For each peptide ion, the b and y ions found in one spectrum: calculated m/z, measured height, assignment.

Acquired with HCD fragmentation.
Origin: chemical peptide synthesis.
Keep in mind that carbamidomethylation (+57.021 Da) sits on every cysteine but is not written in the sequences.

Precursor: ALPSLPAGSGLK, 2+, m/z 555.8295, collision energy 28
147.1128(8) <y1>|185.1284(51) <b2>|
315.1845(9) <y7++>|317.2183(5) <y3>|
369.2133(9) <b4>|371.7265(15) <y8++>|
461.2718(10) <y5>|463.7689(999) <y10++>|
482.2973(10) <b5>|520.3110(10) <y11++>|
532.3090(12) <y6>|629.3617(440) <y7>|
742.4457(91) <y8>|829.4778(130) <y9>|
926.5306(260) <y10>

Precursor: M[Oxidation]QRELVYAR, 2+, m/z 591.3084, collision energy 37
175.1190(999) <y1>|246.1561(145) <y2>|
276.1013(37) <b2>|337.6682(37) <b5++>|
387.2024(31) <b6++>|409.2194(450) <y3>|
432.2024(14) <b3>|453.7614(160) <y7++>|
508.2878(397) <y4>|517.7907(579) <y8++>|
561.2449(37) <b4>|621.3719(468) <y5>|
674.3290(132) <b5>|750.4145(683) <y6>|
773.3975(253) <b6>|936.4608(82) <b7>|
1007.4979(59) <b8>

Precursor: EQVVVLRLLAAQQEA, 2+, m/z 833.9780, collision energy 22
219.0975(74) <y2>|258.1085(210) <b2>|
347.1561(516) <y3>|357.1768(152) <b3>|
456.2453(111) <b4>|475.2147(467) <y4>|
525.8372(7) <b9++>|546.2518(509) <y5>|
555.3137(88) <b5>|561.3557(20) <b10++>|
596.8743(28) <b11++>|617.2889(708) <y6>|
660.9036(84) <b12++>|668.3978(63) <b6>|
724.9328(216) <b13++>|730.3730(87) <y7>|
789.4541(318) <b14++>|824.4988(92) <b7>|
843.4570(47) <y8>|937.5829(123) <b8>|
999.5582(88) <y9>|1050.6670(999) <b9>|
1112.6422(120) <y10>|1121.7041(675) <b10>|
1192.7412(534) <b11>|1211.7107(116) <y11>|
1310.7791(84) <y12>|1320.7998(308) <b12>|
1409.8475(34) <y13>|1448.8584(34) <b13>